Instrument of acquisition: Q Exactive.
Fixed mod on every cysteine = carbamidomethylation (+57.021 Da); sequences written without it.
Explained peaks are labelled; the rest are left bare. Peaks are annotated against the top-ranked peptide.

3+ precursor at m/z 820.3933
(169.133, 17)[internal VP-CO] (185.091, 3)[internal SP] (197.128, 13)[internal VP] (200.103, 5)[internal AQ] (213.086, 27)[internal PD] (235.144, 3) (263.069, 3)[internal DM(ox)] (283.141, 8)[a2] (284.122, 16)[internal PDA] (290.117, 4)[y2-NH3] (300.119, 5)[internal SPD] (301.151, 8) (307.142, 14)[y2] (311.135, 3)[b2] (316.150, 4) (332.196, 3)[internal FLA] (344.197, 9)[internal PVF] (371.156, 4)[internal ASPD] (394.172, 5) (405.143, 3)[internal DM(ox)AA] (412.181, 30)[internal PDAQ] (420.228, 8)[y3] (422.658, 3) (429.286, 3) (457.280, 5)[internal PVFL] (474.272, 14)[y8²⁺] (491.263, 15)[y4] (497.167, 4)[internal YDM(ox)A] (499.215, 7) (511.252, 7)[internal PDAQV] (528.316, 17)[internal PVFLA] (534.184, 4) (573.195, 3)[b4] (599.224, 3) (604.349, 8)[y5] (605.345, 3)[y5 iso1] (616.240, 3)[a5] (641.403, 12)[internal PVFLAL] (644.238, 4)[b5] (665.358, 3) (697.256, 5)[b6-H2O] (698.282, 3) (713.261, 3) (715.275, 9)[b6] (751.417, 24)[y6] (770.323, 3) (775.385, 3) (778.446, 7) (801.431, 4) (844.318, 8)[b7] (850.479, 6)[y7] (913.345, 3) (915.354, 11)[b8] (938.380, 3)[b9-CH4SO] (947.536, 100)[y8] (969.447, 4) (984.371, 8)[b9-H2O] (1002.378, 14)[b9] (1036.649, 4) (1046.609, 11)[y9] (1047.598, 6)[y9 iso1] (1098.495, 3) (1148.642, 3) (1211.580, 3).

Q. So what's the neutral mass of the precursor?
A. 2458.158 Da, which is the difference m/z − 1.00728 multiplied by 3.

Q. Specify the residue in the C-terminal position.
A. It is lysine (K).

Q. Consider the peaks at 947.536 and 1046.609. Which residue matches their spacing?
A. Delta = 99.073; match: valine (V) (residue mass 99.068).

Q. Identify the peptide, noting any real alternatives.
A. FYDM(ox)AAEASPDAQVPVFLALCK - near certain

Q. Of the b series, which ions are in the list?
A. b2, b4, b5, b6, b7, b8 and b9.

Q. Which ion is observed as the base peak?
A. At m/z 947.536: y8, corresponding to the last 8 residues (PVFLALCK), charge 1+.